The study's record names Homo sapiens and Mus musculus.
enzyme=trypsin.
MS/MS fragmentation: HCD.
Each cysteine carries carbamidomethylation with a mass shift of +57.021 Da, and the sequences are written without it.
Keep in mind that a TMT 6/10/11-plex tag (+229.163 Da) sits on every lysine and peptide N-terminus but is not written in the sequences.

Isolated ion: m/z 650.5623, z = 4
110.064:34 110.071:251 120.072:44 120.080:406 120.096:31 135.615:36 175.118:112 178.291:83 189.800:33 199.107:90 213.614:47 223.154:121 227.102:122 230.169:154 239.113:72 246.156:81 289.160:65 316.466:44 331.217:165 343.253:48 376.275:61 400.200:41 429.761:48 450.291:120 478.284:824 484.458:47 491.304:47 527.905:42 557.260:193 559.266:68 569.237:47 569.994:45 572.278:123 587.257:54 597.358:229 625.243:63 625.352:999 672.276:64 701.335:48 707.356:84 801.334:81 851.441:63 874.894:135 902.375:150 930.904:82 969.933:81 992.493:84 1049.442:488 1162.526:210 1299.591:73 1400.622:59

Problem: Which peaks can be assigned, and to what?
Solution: [(175.118, "y(1)"), (289.160, "y(2)"), (213.614, "y(3)²⁺"), (557.260, "y(4)"), (672.276, "y(5)"), (801.334, "y(6)"), (902.375, "y(7)"), (1049.442, "y(8)"), (1162.526, "y(9)"), (1299.591, "y(10)"), (1400.622, "y(11)"), (874.894, "y(15)²⁺"), (331.217, "b(1)"), (478.284, "b(2)"), (625.352, "b(3)"), (851.441, "b(5)"), (930.904, "y(16)-NH3²⁺"), (450.291, "a(2)"), (597.358, "a(3)"), (199.107, "PE-CO internal"), (227.102, "PE internal"), (239.113, "TH internal"), (110.071, "imm H"), (120.080, "imm F"), (230.169, "cleaved tag")]

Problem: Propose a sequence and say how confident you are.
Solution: TFFPESGGFTHIFTEDMHNR [0.99]

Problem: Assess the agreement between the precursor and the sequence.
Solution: Compared with the calculated m/z (650.5614), the error amounts to +1.4 ppm.

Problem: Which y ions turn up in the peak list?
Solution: y1, y2, y3, y4, y5, y6, y7, y8, y9, y10, y11 and y15.

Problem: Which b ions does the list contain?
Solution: b1, b2, b3 and b5.

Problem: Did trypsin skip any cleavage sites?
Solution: Missed cleavages: none.